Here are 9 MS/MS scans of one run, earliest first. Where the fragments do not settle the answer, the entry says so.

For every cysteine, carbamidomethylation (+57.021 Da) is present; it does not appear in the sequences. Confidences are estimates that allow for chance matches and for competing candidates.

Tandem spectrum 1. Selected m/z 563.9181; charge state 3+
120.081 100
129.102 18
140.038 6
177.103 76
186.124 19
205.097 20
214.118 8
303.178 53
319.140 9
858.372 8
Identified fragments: 303.178: y2 +QR; 205.097: b2 +GF; 319.140: b3 +N; 858.372: y8-CH4SO; 177.103: a2; 186.124: int. NV-CO; 214.118: int. NV; 120.081: imm F
Sequence: GFNVGGVHGDM[Oxidation]GQDQR - 60%
Measured neutral mass: 1688.732 Da

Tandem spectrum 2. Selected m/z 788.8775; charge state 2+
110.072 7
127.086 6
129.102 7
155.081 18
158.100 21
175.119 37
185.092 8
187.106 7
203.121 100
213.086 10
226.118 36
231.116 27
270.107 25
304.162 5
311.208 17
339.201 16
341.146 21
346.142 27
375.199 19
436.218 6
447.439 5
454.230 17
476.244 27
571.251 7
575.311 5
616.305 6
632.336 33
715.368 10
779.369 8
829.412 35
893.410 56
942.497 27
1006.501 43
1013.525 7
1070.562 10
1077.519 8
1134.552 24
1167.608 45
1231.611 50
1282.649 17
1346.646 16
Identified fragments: 175.119: y1 +R; 304.162: y2 +E; 375.199: y3 +A; 476.244: y4 +T; 575.311: y5 +V; 632.336: y6 +G; 779.369: y7 +M[Oxidation]; 893.410: y8 +N; 1006.501: y9 +L; 1077.519: y10 +A; 1134.552: y11 +G; 1231.611: y12 +P; 616.305: y12++; 1346.646: y13 +D; 231.116: b2 +MV; 346.142: b3 +D; 571.251: b6 +PGA; 715.368: y7-CH4SO; 829.412: y8-CH4SO; 942.497: y9-CH4SO; 1070.562: y11-CH4SO; 1167.608: y12-CH4SO; 203.121: a2; 127.086: int. PG-CO; 155.081: int. PG; 185.092: int. DP-CO; 213.086: int. DP; 226.118: int. PGA; 270.107: int. DPG; 339.201: int. PGAL; 341.146: int. DPGA
Sequence: MVDPGALNM[Oxidation]GVTAER - 99%
Theoretical neutral mass: 1575.7385 Da
Cleavages seen: 13 of 14
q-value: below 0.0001
Measured neutral mass: 1575.740 Da

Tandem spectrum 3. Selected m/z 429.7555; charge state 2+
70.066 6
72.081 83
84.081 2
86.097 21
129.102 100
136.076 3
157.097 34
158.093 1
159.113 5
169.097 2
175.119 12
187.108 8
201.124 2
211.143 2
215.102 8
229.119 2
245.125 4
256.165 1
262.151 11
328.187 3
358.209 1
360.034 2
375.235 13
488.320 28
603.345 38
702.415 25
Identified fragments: 175.119: y1 +R; 262.151: y2 +S; 375.235: y3 +L; 488.320: y4 +L; 603.345: y5 +D; 702.415: y6 +V; 157.097: b2 +GV; 256.165: b3 +V; 158.093: y1-NH3; 245.125: y2-NH3; 358.209: y3-NH3; 129.102: a2; 187.108: int. VD-CO; 201.124: int. LS; 215.102: int. VD; 229.119: int. DL; 328.187: int. VDL; 72.081: imm V; 86.097: imm L/I
Sequence: GVVDLLSR - 99%
Theoretical neutral mass: 857.4971 Da
Cleavages seen: 6 of 7
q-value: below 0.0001
Measured neutral mass: 857.496 Da

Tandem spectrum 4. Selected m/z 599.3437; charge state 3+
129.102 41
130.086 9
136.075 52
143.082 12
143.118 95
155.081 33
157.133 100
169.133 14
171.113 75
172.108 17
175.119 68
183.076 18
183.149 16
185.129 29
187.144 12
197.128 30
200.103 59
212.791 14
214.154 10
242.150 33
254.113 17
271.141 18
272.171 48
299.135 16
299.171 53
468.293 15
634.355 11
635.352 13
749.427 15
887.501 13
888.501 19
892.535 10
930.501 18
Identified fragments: 175.119: y1 +R; 272.171: y2 +P; 468.293: y4 +PV; 749.427: y14++; 171.113: b2 +VA; 299.171: b3 +Q; 892.535: y8-NH3; 634.355: y11-NH3++; 143.118: a2; 271.141: int. AQA
Sequence: VAQAAADFLTALRPVPR - 90%
Theoretical neutral mass: 1795.0105 Da
Cleavages seen: 5 of 16
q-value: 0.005
Measured neutral mass: 1795.009 Da

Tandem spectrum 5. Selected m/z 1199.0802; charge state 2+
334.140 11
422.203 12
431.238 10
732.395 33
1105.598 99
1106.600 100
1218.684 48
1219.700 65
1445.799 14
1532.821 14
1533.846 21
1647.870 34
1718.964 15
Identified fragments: 431.238: y4; 732.395: y7 +TTV; 1105.598: y10 +PYI; 1218.684: y11 +L; 1445.799: y14 +GGI; 1532.821: y15 +S; 334.140: b3 +FAD; 1106.600: y10 isotope
Sequence: FADACDANSGGILPYITTVNAAR - 90%
Theoretical neutral mass: 2396.1431 Da
Cleavages seen: 7 of 22
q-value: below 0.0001
Measured neutral mass: 2396.146 Da

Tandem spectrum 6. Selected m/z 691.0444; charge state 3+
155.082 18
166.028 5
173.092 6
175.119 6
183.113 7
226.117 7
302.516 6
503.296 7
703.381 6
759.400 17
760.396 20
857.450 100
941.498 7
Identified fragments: 175.119: y1 +R; 503.296: y5; 703.381: y7 +AE; 760.396: y8 +G; 857.450: y9 +P; 759.400: b8; 155.082: int. PG; 173.092: int. TA; 226.117: int. PGA
Sequence: SPFTLAAAVTAALPGAEVTGAR - 90%
Theoretical neutral mass: 2070.1110 Da
Cleavages seen: 6 of 21
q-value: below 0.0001
Measured neutral mass: 2070.111 Da

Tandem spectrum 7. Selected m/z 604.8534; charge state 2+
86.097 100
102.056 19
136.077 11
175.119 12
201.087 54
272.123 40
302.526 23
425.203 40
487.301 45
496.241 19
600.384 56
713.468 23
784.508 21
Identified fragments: 175.119: y1 +R; 487.301: y5; 600.384: y6 +L; 713.468: y7 +L; 784.508: y8 +A; 425.203: b4; 496.241: b5 +A; 201.087: int. AE; 272.123: int. AEA; 86.097: imm L/I; 102.056: imm E
Sequence: [Gln->pyro-Glu]-QIAEALLAVAAR - 90%
Theoretical neutral mass: 1207.6925 Da
Cleavages seen: 5 of 11
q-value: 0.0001
Measured neutral mass: 1207.692 Da

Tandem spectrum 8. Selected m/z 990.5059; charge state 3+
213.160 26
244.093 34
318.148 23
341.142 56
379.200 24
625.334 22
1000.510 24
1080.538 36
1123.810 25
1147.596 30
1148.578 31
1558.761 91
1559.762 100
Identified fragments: 379.200: y3 +TMK; 625.334: y5 +FV; 1000.510: y8 +EVF; 1147.596: y9 +F; 1558.761: y13; 213.160: b2 +LV; 1080.538: b11-H2O; 244.093: int. DQ; 341.142: int. PDQ; 1559.762: y13 isotope
Sequence: LVDQLGADQASVLTPDQAFEVFFVTMK - 60%
Measured neutral mass: 2968.496 Da

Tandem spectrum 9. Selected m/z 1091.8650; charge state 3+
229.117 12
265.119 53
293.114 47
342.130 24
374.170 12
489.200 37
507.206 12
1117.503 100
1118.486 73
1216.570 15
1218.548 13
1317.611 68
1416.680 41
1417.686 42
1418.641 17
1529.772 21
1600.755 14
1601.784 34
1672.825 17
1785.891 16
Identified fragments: 1117.503: y9; 1216.570: y10 +V; 1317.611: y11 +T; 1416.680: y12 +V; 1529.772: y13 +L; 293.114: b2 +EY; 507.206: b4 +VD; 374.170: b3-H2O; 489.200: b4-H2O; 265.119: a2; 342.130: int. PED; 1417.686: y12 isotope
Sequence: EYVDLAADATPEDVLAALVTVGFEEEDVHR - 60%
Measured neutral mass: 3272.573 Da

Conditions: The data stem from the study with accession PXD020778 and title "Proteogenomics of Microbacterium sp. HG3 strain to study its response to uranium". Material from Microbacterium sp. was analysed. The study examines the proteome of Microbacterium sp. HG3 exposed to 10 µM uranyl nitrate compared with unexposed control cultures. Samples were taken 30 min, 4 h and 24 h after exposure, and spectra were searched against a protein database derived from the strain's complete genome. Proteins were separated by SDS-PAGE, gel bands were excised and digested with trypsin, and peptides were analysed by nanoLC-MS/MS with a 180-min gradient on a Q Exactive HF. Sample details: strain: HG3. The peptides result from digestion with trypsin. The experiment used Q Exactive HF as its mass spectrometer.